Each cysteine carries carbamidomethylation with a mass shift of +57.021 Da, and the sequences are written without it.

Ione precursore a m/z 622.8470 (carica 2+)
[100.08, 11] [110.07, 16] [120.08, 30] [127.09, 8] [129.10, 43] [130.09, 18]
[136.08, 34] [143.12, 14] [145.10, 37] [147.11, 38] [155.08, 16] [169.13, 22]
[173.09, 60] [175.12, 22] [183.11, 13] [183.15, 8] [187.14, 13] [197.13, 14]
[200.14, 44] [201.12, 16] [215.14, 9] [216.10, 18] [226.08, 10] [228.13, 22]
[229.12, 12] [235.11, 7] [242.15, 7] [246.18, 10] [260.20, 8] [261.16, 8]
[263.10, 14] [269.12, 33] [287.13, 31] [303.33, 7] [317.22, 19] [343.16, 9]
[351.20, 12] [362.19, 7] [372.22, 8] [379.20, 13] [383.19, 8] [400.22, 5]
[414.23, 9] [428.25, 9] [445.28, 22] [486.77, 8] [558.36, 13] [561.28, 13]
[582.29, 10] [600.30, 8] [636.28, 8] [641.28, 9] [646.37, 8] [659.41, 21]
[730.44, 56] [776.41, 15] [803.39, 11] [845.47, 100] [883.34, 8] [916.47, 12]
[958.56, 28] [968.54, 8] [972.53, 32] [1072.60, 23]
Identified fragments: y1-H2O = 129.10, y1-NH3 = 130.09, a2 = 145.10, y1 = 147.11, b2-H2O = 155.08, b2 = 173.09, int(TI-CO) = 187.14, int(TI-H2O) = 197.13, int(NL-CO) = 200.14, int(LD-CO) = 201.12, int(TI) = 215.14, int(TN) = 216.10, int(NL) = 228.13, int(LD) = 229.12, int(IQ) = 242.15, y2 = 246.18, b3-H2O = 269.12, b3 = 287.13, y3 = 317.22, int(NLD) = 343.16, a4 = 372.22, b4-NH3 = 383.19, b4 = 400.22, y8-H2O++ = 414.23, y4-NH3 = 428.25, y4 = 445.28, y5 = 558.36, y6 = 659.41, y7 = 730.44, y8 = 845.47, y9 = 958.56, y10 = 1072.60
Interpretation: ATNLDATIQAVK
Match confidence: secure
Mods: none
Formula: C53H93N15O19
Precursor mass error: +1.8 ppm
Matched intensity: 65%
Residues the ladder does not order: A1-T2

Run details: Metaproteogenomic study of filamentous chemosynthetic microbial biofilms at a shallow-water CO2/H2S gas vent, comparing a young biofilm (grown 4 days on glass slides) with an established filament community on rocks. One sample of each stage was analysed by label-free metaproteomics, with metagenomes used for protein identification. Digestion protease: trypsin.